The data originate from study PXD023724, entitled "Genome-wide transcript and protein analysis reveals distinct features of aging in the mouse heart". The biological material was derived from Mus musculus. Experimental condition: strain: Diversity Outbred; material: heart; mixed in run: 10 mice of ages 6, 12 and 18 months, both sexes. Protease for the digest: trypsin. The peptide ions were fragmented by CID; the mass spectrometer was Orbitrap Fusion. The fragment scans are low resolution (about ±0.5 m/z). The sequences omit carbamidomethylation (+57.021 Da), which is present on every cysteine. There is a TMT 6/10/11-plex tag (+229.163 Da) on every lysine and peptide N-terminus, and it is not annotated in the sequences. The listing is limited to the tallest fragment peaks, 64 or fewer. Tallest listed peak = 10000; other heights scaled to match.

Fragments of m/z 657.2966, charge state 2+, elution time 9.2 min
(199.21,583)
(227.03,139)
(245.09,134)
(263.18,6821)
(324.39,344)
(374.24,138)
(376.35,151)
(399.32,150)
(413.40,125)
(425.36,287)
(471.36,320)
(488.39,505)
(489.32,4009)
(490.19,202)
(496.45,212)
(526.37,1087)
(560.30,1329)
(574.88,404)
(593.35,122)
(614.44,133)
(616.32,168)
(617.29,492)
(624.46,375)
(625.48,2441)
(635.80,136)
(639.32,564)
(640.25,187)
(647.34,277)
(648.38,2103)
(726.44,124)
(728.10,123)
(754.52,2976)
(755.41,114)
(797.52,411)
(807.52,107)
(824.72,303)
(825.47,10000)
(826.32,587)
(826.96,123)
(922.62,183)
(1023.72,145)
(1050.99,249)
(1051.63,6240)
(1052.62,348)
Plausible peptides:
- EEEHAPEPM[Oxidation] (0.99)
Elemental formula: C52[13C]4H85N12[15N]O21S | Calculated mass: 1312.5808 Da | Precursor mass error: -1.7 ppm | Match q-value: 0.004 | Protein: Cardiomyopathy-associated protein 5 (Cmya5, Q70KF4) | Measured neutral mass: 1312.579 Da | Peptide ends: one end was not made by the enzyme
Fragment matches: 263.18 [y2], 488.39 [b2], 489.32 [y4], 490.19 [y4 M+1], 526.37 [b7 2+], 560.30 [y5], 574.88 [b8 2+], 617.29 [b3], 648.38 [precursor-H2O 2+], 754.52 [b4], 755.41 [b4 M+1], 797.52 [a5], 825.47 [b5], 1051.63 [b7], 1052.62 [b7 M+1]